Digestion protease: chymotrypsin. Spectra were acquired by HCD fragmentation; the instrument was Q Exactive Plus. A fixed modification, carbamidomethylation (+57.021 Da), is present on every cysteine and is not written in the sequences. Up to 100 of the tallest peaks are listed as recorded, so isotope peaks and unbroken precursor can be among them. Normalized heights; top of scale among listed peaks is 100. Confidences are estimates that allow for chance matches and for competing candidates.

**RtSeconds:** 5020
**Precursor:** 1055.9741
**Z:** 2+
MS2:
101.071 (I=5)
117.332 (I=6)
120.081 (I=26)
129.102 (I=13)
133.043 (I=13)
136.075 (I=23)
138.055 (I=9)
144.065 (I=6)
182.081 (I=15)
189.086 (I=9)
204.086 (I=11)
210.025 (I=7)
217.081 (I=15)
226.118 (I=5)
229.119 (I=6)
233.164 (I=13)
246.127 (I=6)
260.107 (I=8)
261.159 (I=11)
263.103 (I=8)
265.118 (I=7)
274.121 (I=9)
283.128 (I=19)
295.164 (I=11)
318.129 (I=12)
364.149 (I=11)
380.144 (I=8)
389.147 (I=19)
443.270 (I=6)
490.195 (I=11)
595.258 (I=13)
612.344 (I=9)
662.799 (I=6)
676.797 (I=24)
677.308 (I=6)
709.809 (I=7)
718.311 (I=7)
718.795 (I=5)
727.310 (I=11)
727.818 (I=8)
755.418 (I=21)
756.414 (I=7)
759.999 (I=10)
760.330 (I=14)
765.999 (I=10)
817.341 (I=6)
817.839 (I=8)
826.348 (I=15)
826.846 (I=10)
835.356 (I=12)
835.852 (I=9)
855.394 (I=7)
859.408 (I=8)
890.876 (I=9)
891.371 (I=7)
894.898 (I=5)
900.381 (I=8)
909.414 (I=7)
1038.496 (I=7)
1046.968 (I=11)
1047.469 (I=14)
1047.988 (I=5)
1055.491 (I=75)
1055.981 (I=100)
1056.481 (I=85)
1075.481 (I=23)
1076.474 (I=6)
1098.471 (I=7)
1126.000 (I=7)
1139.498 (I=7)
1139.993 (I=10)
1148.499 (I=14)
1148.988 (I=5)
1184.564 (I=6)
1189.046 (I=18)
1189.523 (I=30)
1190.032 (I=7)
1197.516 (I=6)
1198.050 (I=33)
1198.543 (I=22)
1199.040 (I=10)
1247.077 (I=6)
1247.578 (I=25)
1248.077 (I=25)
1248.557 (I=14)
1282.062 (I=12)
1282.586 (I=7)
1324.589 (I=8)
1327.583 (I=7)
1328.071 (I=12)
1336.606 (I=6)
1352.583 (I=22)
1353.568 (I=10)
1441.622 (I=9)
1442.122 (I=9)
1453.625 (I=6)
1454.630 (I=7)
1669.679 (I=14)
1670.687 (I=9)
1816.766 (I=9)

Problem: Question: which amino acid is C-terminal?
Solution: Tyrosine, i.e. Y.

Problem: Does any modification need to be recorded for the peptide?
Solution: No.

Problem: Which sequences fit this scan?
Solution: VLRNESCSENYTTDFIY - 99%

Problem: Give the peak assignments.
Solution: 182.081 (y1); 295.164 (y2); 612.344 (b5); 859.408 (b7); 1075.481 (b9); 1189.523 (b10); 595.258 (b10^2+); 1352.583 (b11); 676.797 (b11^2+); 1453.625 (b12); 727.310 (b12^2+); 835.356 (b14^2+); 1816.766 (b15); 718.311 (b12-H2O^2+); 826.348 (b14-H2O^2+); 900.381 (b15-NH3^2+); 1324.589 (a11); 1046.968 (prec-H2O^2+); 318.129 (internal TTD); 364.149 (internal TDF); 120.081 (F immonium); 133.043 (C(cam) immonium); 136.075 (Y immonium); 727.818 (b12^2+ isotope); 826.846 (b14-H2O^2+ isotope); 835.852 (b14^2+ isotope); 1047.469 (prec-H2O^2+ isotope); 1076.474 (b9 isotope); 1454.630 (b12 isotope)

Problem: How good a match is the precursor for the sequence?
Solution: Theoretical m/z = 1055.9729, thus error = +1.1 ppm.

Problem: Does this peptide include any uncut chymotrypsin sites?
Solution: Cleavage did not occur after L2, Y11 and F15; the total is 3.

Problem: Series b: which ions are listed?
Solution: b5, b7, b9, b10, b11, b12, b14 and b15.

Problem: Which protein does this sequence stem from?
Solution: ATP-dependent 6-phosphofructokinase, platelet type (PFKP, Q01813), residues 635 to 651.